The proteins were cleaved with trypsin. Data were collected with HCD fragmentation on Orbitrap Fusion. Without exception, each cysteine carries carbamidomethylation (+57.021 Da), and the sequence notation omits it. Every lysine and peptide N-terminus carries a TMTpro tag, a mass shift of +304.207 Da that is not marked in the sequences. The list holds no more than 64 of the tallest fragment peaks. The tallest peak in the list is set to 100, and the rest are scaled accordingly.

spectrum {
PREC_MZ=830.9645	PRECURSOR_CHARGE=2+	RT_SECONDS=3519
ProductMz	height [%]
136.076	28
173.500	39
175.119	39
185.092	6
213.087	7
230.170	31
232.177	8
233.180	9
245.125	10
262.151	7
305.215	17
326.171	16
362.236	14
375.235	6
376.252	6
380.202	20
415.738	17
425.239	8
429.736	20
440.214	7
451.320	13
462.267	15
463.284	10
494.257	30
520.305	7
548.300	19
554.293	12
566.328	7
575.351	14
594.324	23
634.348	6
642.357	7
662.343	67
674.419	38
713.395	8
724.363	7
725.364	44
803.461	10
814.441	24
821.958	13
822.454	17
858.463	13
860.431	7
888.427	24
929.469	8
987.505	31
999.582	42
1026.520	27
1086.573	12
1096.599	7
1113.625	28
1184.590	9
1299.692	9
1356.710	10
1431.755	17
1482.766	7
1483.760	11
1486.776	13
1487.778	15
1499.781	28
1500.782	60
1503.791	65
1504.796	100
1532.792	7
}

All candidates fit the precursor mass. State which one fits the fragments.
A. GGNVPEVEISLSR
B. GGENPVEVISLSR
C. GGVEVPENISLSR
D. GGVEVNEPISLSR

B, which is GGENPVEVISLSR. Matched b and y ion counts: 10 for A, 16 for B, 8 for C and 8 for D.

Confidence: very high, 99%
Peak assignments: y1 175.119, y2 262.151, y3 375.235, y4 462.267, y5 575.351, y6 674.419, y7 803.461, y9 999.582, y10 1113.625, y12 1299.692, b1 362.236, b3 548.300, b4 662.343, b6 858.463, b7 987.505, b8 1086.573, y2-NH3 245.125, y10-NH3 1096.599, a3 520.305, a4 634.348, precursor-H2O(2+) 821.958, precursor-NH3(2+) 822.454, PVE internal 326.171, PVEV internal 425.239, ENPV internal 440.214, cleaved tag 305.215